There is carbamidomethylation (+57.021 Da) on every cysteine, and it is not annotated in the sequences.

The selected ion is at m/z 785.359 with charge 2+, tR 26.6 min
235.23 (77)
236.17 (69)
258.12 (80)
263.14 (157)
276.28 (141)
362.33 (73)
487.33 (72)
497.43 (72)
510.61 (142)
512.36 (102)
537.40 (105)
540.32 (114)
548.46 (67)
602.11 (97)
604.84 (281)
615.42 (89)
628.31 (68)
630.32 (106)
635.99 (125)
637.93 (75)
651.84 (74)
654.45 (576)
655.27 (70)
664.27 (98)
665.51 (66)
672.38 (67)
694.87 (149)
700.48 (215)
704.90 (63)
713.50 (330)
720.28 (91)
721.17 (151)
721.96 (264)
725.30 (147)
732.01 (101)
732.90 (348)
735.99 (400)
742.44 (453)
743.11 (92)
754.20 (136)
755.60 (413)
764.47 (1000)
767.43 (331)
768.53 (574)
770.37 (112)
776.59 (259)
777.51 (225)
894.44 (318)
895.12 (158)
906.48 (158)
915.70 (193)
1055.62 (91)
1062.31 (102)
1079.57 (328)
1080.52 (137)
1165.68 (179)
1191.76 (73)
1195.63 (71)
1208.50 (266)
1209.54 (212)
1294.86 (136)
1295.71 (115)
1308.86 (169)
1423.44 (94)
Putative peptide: VYVEGKDDQMEEK
Assignment confidence: very high
Mods: none; Chemical formula: C66H104N16O26S; Calculated monoisotopic mass: 1568.7028 Da; Bond coverage: 10 of 12; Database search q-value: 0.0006; Source protein: DNA topoisomerase 1 (topA, P39814); Protein positions: 417-429; Precursor neutral mass: 1568.703 Da
Assignments: 276.28 y(2)+, 664.27 y(5)+, 894.44 y(7)+, 1079.57 y(9)+, 540.32 y(9)++, 1208.50 y(10)+, 604.84 y(10)++, 654.45 y(11)++, 735.99 y(12)++, 263.14 b(2)+, 362.33 b(3)+, 548.46 b(5)+, 906.48 b(8)+, 1165.68 b(10)+, 1294.86 b(11)+, 1423.44 b(12)+, 258.12 y(2)-H2O+, 235.23 a(2)+, 776.59 precursor-H2O++, 1080.52 y(9)+ M+1, 1209.54 y(10)+ M+1, 1295.71 b(11)+ M+1

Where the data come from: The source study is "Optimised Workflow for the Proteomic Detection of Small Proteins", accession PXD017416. The sample was prepared from Bacillus subtilis subsp. subtilis str. 168. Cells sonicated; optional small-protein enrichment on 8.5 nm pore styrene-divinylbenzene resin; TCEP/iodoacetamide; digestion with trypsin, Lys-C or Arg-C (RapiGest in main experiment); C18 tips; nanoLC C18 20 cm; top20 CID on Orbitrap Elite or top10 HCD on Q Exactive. Sample details: strain: 168 trp+; material: cells; extract: Lys-C digest; method: LTQ Orbitrap Elite, CID. The protease here was trypsin. The fragments were produced by CID. The fragment scans are low resolution (about ±0.5 m/z).